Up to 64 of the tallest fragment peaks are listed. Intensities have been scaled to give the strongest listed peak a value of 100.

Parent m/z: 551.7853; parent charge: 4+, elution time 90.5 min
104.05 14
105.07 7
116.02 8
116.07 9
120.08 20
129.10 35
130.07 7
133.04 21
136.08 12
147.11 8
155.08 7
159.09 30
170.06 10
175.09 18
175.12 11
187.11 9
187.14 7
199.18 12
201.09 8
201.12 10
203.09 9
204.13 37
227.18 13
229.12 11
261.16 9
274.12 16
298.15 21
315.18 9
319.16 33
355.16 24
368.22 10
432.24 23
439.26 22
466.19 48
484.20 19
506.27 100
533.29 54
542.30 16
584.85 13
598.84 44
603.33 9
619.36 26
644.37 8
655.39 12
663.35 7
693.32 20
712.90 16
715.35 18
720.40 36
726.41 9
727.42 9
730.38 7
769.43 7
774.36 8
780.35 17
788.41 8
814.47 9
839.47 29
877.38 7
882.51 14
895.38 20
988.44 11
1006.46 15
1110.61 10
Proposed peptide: WKDIIRPSSLLDSC[Carbamidomethyl]TIDGK 90%
Mods: carbamidomethylation on C14
Calculated mass: 2203.1307 Da
Precursor error: -8.4 ppm
Explained intensity: 38%
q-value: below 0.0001
Precursor neutral mass: 2203.112 Da
Order taken from the database: W1-K2, D3-S9
Assignments:
104.05 14 ?
105.07 7 ?
116.02 8 ?
116.07 9 ?
120.08 20 ?
129.10 35 y(1)-H2O
130.07 7 ?
133.04 21 Imm-C(cam)
136.08 12 ?
147.11 8 y(1)
155.08 7 ?
159.09 30 Imm-W
170.06 10 ?
175.09 18 ?
175.12 11 ?
187.11 9 y(2)-NH3
187.14 7 ?
199.18 12 ?
201.09 8 ?
201.12 10 ?
203.09 9 ?
204.13 37 y(2)
227.18 13 ?
229.12 11 ?
261.16 9 ?
274.12 16 ?
298.15 21 b(2)-NH3
315.18 9 b(2)
319.16 33 y(3)
355.16 24 ?
368.22 10 ?
432.24 23 y(4)
439.26 22 ?
466.19 48 ?
484.20 19 ?
506.27 100 ?
533.29 54 y(5)
542.30 16 b(9)++
584.85 13 ?
598.84 44 b(10)++
603.33 9 ?
619.36 26 ?
644.37 8 ?
655.39 12 b(11)++
663.35 7 ?
693.32 20 y(6)
712.90 16 b(12)++
715.35 18 ?
720.40 36 ?
726.41 9 ?
727.42 9 ?
730.38 7 ?
769.43 7 ?
774.36 8 ?
780.35 17 y(7)
788.41 8 ?
814.47 9 ?
839.47 29 ?
877.38 7 y(8)-H2O
882.51 14 ?
895.38 20 y(8)
988.44 11 ?
1006.46 15 ?
1110.61 10 ?

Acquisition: Proteins were cut into peptides with trypsin. Mass spectrometer Orbitrap Exploris 480, fragmentation HCD.